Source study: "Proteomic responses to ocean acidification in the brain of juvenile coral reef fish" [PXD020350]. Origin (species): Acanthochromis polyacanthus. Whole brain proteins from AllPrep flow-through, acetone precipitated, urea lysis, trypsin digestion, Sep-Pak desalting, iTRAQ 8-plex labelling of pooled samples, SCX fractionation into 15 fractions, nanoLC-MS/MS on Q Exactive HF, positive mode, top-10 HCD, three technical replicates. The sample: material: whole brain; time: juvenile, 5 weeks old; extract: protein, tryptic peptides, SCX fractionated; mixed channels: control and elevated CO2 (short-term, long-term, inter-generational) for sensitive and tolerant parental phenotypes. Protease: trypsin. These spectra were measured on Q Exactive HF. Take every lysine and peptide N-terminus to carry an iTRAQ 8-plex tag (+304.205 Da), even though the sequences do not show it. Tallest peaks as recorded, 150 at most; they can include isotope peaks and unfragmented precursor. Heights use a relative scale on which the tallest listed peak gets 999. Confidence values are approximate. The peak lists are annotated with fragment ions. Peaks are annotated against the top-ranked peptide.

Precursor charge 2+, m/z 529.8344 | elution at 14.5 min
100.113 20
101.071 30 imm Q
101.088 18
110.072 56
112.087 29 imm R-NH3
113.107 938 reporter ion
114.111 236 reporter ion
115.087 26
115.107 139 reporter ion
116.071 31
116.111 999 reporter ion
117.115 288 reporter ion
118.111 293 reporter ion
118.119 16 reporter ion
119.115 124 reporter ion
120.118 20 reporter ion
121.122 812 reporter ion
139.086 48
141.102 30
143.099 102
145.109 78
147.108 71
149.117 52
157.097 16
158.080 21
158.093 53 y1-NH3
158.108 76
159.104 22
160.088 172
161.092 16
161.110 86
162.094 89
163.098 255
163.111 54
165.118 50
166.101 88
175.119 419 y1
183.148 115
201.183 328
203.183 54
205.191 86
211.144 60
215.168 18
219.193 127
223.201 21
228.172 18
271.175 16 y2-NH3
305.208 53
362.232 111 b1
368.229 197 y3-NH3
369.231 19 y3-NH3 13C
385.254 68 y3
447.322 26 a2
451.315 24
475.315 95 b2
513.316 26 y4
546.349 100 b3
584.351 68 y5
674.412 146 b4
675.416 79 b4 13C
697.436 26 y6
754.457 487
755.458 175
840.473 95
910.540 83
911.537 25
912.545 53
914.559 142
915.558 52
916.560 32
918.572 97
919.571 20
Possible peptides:
1. GLAQPIR | high, 99%
Elemental formula: C40[13C]7H83N14[15N]O12 | Calculated monoisotopic mass: 1057.6551 Da | Precursor mass error: -0.8 ppm | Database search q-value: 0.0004 | Source protein: glutathione transferase (A0A3Q1EE70) | Protein positions: 139-145 | Taxon: Acanthochromis polyacanthus | Observed mass: 1057.654 Da